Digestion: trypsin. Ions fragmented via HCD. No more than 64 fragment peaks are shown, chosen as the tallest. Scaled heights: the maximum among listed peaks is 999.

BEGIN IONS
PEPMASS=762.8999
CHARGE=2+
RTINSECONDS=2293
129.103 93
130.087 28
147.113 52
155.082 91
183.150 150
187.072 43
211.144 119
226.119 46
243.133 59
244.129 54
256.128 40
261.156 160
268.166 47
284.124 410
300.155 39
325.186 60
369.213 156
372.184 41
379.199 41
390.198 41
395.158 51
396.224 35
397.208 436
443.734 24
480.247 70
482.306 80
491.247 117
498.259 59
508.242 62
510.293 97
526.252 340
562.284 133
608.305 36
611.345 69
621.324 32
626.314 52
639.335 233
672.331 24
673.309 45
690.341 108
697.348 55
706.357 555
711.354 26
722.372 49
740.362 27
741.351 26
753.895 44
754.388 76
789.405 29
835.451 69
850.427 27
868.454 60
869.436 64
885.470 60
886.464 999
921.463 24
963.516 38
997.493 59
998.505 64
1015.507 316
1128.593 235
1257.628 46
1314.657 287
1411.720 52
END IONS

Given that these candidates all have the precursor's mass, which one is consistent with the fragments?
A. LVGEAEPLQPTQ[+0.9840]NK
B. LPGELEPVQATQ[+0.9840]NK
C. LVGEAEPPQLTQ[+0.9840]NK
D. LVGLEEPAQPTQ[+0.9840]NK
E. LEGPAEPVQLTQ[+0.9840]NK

Candidate B: LPGELEPVQATQ[+0.9840]NK. b and y ions that find a matching peak: 6 for A, 21 for B, 7 for C, 6 for D and 11 for E.

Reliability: 98%
Fragment ions:
* 129.103 = y1-H2O
* 130.087 = y1-NH3
* 147.113 = y1
* 155.082 = int(PG)
* 183.150 = a2
* 187.072 = int(GE)
* 211.144 = b2
* 243.133 = int(EL)
* 244.129 = y2-NH3
* 261.156 = y2
* 268.166 = b3
* 284.124 = int(PGE)
* 300.155 = int(GEL)
* 325.186 = int(PVQ)
* 369.213 = a4
* 379.199 = b4-H2O
* 390.198 = y3
* 396.224 = int(PVQA)
* 397.208 = b4
* 443.734 = y8(2+)
* 491.247 = y4
* 510.293 = b5
* 526.252 = int(PGELE)
* 562.284 = y5
* 611.345 = a6
* 621.324 = b6-H2O
* 626.314 = int(PVQATQ[+0.9840])
* 639.335 = b6
* 672.331 = y6-H2O
* 673.309 = y6-NH3
* 690.341 = y6
* 697.348 = y13-H2O(2+)
* 706.357 = y13(2+)
* 753.895 = prec-H2O(2+)
* 754.388 = prec-NH3(2+)
* 789.405 = y7
* 835.451 = b8
* 868.454 = y8-H2O
* 869.436 = y8-NH3
* 886.464 = y8
* 963.516 = b9
* 997.493 = y9-H2O
* 998.505 = y9-H2O iso1
* 1015.507 = y9
* 1128.593 = y10
* 1257.628 = y11
* 1314.657 = y12